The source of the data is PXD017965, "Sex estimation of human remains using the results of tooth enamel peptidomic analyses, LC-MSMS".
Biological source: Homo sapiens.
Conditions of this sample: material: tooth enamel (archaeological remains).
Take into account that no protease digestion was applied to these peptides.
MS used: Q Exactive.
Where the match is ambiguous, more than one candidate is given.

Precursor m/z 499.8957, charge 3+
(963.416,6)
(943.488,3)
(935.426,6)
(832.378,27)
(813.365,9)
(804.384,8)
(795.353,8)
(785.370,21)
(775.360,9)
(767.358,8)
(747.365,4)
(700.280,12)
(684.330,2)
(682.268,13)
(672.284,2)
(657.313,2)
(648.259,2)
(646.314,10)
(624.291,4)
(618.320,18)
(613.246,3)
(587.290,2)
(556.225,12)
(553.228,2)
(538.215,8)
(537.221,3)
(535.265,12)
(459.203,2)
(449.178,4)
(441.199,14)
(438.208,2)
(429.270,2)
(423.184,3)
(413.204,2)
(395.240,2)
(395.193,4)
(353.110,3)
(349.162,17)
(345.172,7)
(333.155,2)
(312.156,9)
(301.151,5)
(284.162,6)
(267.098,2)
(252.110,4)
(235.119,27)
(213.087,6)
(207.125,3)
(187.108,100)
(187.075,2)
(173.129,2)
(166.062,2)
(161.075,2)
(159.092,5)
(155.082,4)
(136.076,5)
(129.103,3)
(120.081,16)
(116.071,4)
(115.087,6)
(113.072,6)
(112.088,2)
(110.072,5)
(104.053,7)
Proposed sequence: GMRPGFEGMPHNPA - secure, 99%
Mass error: -0.0 ppm; Bonds covered: 8 of 13; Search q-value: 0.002; Protein's organism: Homo sapiens; Stretches of unproven order: G1-R3, P4-F6, P13-A14
Annotated peaks:
ion	m/z
immonium M	104.05
immonium H	110.07
immonium R-NH3	112.09
immonium F	120.08
internal PG	155.08
a2	161.08
y2	187.11
internal PH-CO	207.13
internal PH	235.12
internal HN	252.11
y3	301.15
b3	345.17
internal PHN	349.16
internal GMPH	423.18
y4	438.21
y5	535.27
a6	618.32
b6	646.31
a7	747.37
b7	775.36
a8	804.38
b8	832.38
a9	935.43
b9	963.42